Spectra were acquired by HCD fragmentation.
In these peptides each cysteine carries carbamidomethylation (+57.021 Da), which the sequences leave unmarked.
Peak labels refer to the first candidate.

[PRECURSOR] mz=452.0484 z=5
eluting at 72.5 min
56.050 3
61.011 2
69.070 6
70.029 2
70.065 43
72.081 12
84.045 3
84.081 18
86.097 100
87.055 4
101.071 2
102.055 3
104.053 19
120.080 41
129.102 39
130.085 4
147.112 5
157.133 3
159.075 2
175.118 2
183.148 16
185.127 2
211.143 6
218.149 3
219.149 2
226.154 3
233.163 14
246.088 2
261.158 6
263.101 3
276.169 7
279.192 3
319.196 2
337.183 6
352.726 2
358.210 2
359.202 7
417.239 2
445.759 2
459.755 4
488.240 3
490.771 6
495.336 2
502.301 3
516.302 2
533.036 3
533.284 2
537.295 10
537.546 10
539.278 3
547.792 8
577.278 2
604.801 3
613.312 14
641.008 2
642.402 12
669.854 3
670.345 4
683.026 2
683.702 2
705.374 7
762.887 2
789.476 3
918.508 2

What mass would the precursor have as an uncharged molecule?
Applying (m/z − 1.00728) × 5 yields 2255.206 Da.

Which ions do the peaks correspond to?
147.112 y1 | 218.149 y2 | 319.196 y3 | 577.278 y5 | 705.374 y6 | 417.239 y7^2 | 490.771 y8^2 | 547.792 y9^2 | 613.312 y10^2 | 669.854 y11^2 | 762.887 y13^2 | 211.143 b2 | 358.210 b3 | 918.508 b8 | 459.755 b8^2 | 516.302 b9^2 | 129.102 y1-18 | 130.085 y1-17 | 539.278 y9-17^2 | 604.801 y10-17^2 | 183.148 a2 | 157.133 int AI-28 | 185.127 int AI | 233.163 int IF-28 | 246.088 int MN | 261.158 int IF | 263.101 int FD | 276.169 int FK | 70.065 immonium P | 72.081 immonium V | 84.045 immonium E-18 | 84.081 immonium K-17 | 86.097 immonium L/I | 87.055 immonium N | 102.055 immonium E | 104.053 immonium M | 120.080 immonium F

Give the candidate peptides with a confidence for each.
1. PIFKVFDAIMNFKKEETAK - 99%

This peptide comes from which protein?
Elongation factor 2 (EEF2, P13639), residues 296 to 314.

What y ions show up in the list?
y1, y2, y3, y5, y6, y7, y8, y9, y10, y11 and y13.

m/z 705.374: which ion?
The peak at m/z 705.374 is the ion y6, which here means the last 6 residues (KEETAK), charge 1+.